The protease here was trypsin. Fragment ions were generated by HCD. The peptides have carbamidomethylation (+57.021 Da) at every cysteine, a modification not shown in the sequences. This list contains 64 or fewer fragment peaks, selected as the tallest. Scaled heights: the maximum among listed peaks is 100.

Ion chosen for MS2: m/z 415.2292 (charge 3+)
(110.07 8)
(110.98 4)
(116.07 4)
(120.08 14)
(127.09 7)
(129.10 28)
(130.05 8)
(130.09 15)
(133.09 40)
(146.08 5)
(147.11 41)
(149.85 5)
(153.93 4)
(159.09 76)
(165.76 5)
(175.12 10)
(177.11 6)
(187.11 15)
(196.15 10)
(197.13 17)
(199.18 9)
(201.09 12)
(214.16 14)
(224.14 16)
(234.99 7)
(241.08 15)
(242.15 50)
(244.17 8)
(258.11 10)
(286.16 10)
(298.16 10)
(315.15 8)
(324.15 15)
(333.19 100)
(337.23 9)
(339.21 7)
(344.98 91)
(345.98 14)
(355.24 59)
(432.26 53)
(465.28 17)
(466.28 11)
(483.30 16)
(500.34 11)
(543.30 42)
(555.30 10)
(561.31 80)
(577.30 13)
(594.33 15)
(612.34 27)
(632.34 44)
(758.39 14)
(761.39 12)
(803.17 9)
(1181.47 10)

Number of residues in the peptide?
It contains 10 residues.

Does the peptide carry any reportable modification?
No modifications to list.

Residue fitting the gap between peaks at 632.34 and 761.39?
The spacing of 129.05 matches glutamate (E), whose residue mass is 129.04.

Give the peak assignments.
{"147.11": "y_1 +K", "333.19": "y_2 +W", "432.26": "y_3 +V", "561.31": "y_4 +E", "632.34": "y_5 +A", "761.39": "y_6 +E", "242.15": "b_2 +QL", "355.24": "b_3 +L", "483.30": "b_4 +Q", "612.34": "b_5 +E", "129.10": "y_1-H2O", "130.09": "y_1-NH3", "543.30": "y_4-H2O", "224.14": "b_2-H2O", "337.23": "b_3-H2O", "465.28": "b_4-H2O", "466.28": "b_4-NH3", "594.33": "b_5-H2O", "214.16": "a_2", "201.09": "int EA", "258.11": "int QE", "286.16": "int VW", "159.09": "imm. W"}

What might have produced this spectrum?
QLLQEAEVWK
ID confidence: 99%

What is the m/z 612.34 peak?
At m/z 612.34: b_5, corresponding to the first 5 residues (QLLQE), charge 1+.